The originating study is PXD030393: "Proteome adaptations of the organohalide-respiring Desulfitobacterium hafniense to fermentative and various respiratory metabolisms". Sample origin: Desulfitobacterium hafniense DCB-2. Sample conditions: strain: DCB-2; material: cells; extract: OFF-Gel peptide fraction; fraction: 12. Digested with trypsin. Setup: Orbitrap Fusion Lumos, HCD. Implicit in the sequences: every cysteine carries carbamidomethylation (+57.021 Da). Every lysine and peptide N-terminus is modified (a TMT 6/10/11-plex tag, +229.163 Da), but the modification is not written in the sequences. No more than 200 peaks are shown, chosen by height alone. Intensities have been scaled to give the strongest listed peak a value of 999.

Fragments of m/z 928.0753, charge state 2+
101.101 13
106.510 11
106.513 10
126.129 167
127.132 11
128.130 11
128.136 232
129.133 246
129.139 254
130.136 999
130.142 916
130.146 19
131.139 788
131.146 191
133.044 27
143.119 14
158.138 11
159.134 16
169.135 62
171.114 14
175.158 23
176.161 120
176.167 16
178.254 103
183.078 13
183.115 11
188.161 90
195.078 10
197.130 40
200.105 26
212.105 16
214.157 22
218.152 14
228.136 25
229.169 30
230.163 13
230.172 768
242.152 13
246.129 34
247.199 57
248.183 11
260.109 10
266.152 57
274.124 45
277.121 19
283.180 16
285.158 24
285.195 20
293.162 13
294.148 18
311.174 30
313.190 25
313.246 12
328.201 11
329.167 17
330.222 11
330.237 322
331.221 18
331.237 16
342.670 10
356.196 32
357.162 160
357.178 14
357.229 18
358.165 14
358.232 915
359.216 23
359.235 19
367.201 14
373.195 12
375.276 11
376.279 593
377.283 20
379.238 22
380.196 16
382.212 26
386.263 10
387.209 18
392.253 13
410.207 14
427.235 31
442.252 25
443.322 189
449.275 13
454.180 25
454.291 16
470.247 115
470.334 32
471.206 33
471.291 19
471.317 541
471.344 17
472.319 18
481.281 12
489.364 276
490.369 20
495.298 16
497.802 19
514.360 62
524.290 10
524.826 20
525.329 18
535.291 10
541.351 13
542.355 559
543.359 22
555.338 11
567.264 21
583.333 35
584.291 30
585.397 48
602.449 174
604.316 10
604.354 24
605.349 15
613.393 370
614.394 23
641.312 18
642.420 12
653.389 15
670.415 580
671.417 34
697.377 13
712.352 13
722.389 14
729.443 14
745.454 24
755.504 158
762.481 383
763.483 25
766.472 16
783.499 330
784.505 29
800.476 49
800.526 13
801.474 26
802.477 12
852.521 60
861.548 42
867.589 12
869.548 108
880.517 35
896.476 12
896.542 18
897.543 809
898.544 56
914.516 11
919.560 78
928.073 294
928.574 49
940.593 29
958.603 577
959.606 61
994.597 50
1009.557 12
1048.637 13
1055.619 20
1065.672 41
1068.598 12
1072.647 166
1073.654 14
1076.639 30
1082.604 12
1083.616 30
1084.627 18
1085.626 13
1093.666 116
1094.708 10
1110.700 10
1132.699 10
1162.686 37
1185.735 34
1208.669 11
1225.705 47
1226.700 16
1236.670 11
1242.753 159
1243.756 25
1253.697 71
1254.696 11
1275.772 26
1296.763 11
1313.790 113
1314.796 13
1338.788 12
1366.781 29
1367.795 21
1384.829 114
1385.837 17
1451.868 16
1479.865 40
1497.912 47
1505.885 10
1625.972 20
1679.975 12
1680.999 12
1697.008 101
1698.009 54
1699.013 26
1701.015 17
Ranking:
1. QIAAGLNPVCLIK | 0.99
PTMs: only the fixed ones | Formula: C78[13C]8H149N19[15N]2O21S | Bonds covered: 12 of 12 | From protein: 60 kDa chaperonin (Dhaf_0719, B8FVZ7) | Location: 105-117 | Species: Desulfitobacterium hafniense | Order not fixed by the main ion series: none
Matched peaks:
130.136 reporter
130.142 reporter
358.232 b1
897.543 b7
131.139 reporter
230.172 tag ion
376.279 y1
670.415 b5
958.603 y6
542.355 b3
471.317 b2
762.481 y4
613.393 b4
783.499 b6
330.237 a1
928.073 p++
489.364 y2
129.139 reporter
129.133 reporter
128.136 reporter
131.146 reporter
443.322 a2
602.449 y3
126.129 reporter
1072.647 y7
357.162 PVC internal
1242.753 y9
755.504 a6
1093.666 b9
470.247 PVCL internal
1384.829 y11
1313.790 y10
869.548 a7
919.560 p-NH3++
1253.697 b10
169.135 PV-CO internal
514.360 a3
959.606 y6 M+1
898.544 b7 M+1
994.597 b8
928.574 p++ M+1
585.397 a4
1225.705 a10
1497.912 y12
274.124 CL internal
861.548 y5
1065.672 a9
1479.865 b12
197.130 PV internal
583.333 PVCLI internal
880.517 b7-NH3
671.417 b5 M+1
1185.735 y8
246.129 CL-CO internal
471.206 NPVC internal
356.196 AGLN internal
1076.639 b9-NH3
311.174 NPV internal
1366.781 b11
784.505 b6 M+1
133.044 C(cam) immonium
382.212 GLNP internal
200.105 AAG internal
313.190 IAAG internal
1243.756 y9 M+1
228.136 LN internal
763.483 y4 M+1
285.158 GLN internal
745.454 y4-NH3
614.394 b4 M+1
543.359 b3 M+1
1367.795 b11 M+1
377.283 y1 M+1
1055.619 y7-NH3
490.369 y2 M+1
471.291 y6-NH3++
359.235 b1 M+1
130.146 reporter
472.319 b2 M+1
387.209 CLI internal
1385.837 y11 M+1
454.291 b2-NH3
331.237 a1 M+1
766.472 b6-NH3
1451.868 a12
212.105 NP internal
1226.700 a10 M+1
653.389 b5-NH3
171.114 GL internal
1073.654 y7 M+1
358.165 PVC internal M+1
143.119 GL-CO internal
242.152 AGL internal
1314.796 y10 M+1
373.195 VCL internal
642.420 a5
1338.788 a11
1236.670 b10-NH3
127.132 reporter
1254.696 b10 M+1
1296.763 y10-NH3
128.130 reporter
260.109 VC internal